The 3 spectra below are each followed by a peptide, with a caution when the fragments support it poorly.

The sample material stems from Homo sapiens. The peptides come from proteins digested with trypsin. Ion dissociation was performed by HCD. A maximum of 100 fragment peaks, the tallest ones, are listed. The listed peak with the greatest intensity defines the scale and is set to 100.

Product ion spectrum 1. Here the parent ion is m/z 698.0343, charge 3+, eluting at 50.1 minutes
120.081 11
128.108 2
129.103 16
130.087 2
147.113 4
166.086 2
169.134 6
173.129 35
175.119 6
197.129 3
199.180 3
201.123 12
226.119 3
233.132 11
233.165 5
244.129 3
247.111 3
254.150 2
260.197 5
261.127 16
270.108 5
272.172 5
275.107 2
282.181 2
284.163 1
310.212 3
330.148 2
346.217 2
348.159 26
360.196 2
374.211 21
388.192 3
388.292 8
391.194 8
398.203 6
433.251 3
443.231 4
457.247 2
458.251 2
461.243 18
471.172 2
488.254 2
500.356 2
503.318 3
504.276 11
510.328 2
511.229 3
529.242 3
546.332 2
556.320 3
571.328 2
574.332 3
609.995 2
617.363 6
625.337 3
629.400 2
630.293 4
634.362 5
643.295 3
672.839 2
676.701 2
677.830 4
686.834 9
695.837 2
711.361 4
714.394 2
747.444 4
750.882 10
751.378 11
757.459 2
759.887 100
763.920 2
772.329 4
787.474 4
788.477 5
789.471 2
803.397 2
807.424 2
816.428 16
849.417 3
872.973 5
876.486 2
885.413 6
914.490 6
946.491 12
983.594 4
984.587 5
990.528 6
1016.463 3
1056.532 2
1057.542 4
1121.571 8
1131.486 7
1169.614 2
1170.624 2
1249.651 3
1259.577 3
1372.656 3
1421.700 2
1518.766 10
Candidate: TVM[Oxidation]LIPGDKMNEIMDKLK
ID confidence: confident
Identified fragments: 129.103 y1-H2O, 130.087 y1-NH3, 147.113 y1, 173.129 a2, 201.123 b2, 233.132 M[Oxidation]L-CO internal, 244.129 DK internal, 247.111 VM[Oxidation] internal, 260.197 y2, 261.127 M[Oxidation]L internal, 270.108 PGD internal, 284.163 b3-CH4SO, 330.148 b3-H2O, 348.159 b3, 360.196 VM[Oxidation]L internal, 374.211 M[Oxidation]LI internal, 388.292 y3, 398.203 PGDK internal, 433.251 a4, 443.231 b4-H2O, 461.243 b4, 488.254 IMDK internal, 503.318 y4, 510.328 b5-CH4SO, 529.242 PGDKM internal, 546.332 a5, 556.320 b5-H2O, 574.332 b5, 625.337 y10^2, 634.362 y5, 676.701 parent-CH4SO^3, 711.361 y12^2, 747.444 y6, 750.882 y13-H2O^2, 751.378 y13-NH3^2, 759.887 y13^2, 807.424 y14-H2O^2, 816.428 y14^2, 872.973 y15^2, 876.486 y7, 914.490 y16-CH4SO^2, 946.491 y16^2, 990.528 y8, 1121.571 y9, 1518.766 y13

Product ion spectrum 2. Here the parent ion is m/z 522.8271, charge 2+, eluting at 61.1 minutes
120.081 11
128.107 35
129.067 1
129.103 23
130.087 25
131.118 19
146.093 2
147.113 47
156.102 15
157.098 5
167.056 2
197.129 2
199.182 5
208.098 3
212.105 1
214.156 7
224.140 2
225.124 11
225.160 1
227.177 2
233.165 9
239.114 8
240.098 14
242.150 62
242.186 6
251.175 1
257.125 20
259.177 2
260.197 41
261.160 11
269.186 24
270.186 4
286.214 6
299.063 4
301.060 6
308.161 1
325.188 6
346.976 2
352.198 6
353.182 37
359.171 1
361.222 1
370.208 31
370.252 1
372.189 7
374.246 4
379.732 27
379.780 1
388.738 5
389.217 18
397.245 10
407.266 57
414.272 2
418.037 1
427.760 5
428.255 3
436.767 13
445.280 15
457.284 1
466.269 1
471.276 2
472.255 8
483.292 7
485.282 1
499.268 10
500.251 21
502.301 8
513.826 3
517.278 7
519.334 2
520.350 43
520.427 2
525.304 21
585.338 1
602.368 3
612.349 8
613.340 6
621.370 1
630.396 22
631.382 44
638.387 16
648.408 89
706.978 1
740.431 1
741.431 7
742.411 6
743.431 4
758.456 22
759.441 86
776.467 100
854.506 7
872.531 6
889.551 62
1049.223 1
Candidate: [Acetyl]-LLQQLFLK
ID confidence: confident
Identified fragments: 120.081 imm. F, 128.107 a1, 129.103 y1-H2O, 130.087 y1-NH3, 147.113 y1, 156.102 b1, 214.156 LQ-CO internal, 233.165 LF-CO internal, 242.150 LQ internal, 242.186 y2-H2O, 251.175 b2-H2O, 257.125 QQ internal, 260.197 y2, 261.160 LF internal, 269.186 b2, 370.208 LQQ internal, 374.246 LFL internal, 388.738 y6^2, 389.217 QLF internal, 397.245 b3, 407.266 y3, 436.767 y7-NH3^2, 445.280 y7^2, 483.292 LQQL internal, 502.301 QLFL internal, 513.826 parent-H2O^2, 517.278 QQLF internal, 520.350 y4, 525.304 b4, 631.382 y5-NH3, 638.387 b5, 648.408 y5, 759.441 y6-NH3, 776.467 y6, 872.531 y7-NH3, 889.551 y7

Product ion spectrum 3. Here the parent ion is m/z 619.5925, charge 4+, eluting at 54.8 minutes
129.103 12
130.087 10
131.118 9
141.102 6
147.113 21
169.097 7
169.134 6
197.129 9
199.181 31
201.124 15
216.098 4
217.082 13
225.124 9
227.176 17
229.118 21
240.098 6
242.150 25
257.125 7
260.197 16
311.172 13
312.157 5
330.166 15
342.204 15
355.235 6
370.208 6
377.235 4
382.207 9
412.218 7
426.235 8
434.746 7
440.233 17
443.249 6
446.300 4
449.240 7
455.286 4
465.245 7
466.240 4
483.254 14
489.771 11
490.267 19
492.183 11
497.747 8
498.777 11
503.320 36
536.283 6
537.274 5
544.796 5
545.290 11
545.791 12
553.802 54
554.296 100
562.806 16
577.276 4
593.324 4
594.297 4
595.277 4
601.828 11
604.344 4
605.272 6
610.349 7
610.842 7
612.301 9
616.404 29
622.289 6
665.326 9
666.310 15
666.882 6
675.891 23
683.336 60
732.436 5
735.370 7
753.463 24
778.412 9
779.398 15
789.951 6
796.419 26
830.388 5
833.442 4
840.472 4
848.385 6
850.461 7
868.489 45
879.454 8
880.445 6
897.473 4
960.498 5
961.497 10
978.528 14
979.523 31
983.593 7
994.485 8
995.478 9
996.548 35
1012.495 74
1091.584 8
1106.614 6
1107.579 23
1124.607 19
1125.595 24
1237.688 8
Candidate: APVNTAELTDLLIQQN[Deamidated]HIGSVIK
ID confidence: leaning
Alternatives: PAVNTAELTDLLIQQN[Deamidated]HIGSVIK (doubtful)
The peaks leave doubt about the order of one residue pair.
Identified fragments (first sequence): 129.103 y1-H2O, 130.087 y1-NH3, 141.102 a2, 147.113 y1, 169.097 b2, 169.134 PV-CO internal, 197.129 PV internal, 199.181 LL-CO internal, 201.124 DL-CO internal, 216.098 NT internal, 217.082 TD internal, 227.176 LL internal, 229.118 DL internal, 242.150 IQ internal, 257.125 QQ internal, 260.197 y2, 311.172 PVN internal, 312.157 LTD-H2O internal, 330.166 LTD internal, 342.204 DLL internal, 355.235 LIQ internal, 370.208 IQQ internal, 377.235 y7^2, 382.207 b4, 412.218 PVNT internal, 426.235 y8-NH3^2, 434.746 y8^2, 443.249 LTDL internal, 446.300 y4, 455.286 DLLI internal, 465.245 b5-H2O, 483.254 b5, 489.771 y9-H2O^2, 490.267 y9-NH3^2, 498.777 y9^2, 503.320 y5, 536.283 b6-H2O, 553.802 y10-H2O^2, 554.296 b6, 562.806 y10^2, 610.349 y11-H2O^2, 610.842 y11-NH3^2, 612.301 PVNTAE internal, 616.404 y6, 665.326 b7-H2O, 666.310 b7-NH3, 666.882 y12-H2O^2, 675.891 y12^2, 683.336 b7, 732.436 y13^2, 753.463 y7, 778.412 b8-H2O, 779.398 b8-NH3, 789.951 y14^2, 796.419 b8, 840.472 y15^2, 868.489 y8, 879.454 b9-H2O, 880.445 b9-NH3, 897.473 b9, 979.523 y9-NH3, 994.485 b10-H2O, 995.478 b10-NH3, 996.548 y9, 1012.495 b10, 1107.579 b11-H2O, 1124.607 y10, 1237.688 y11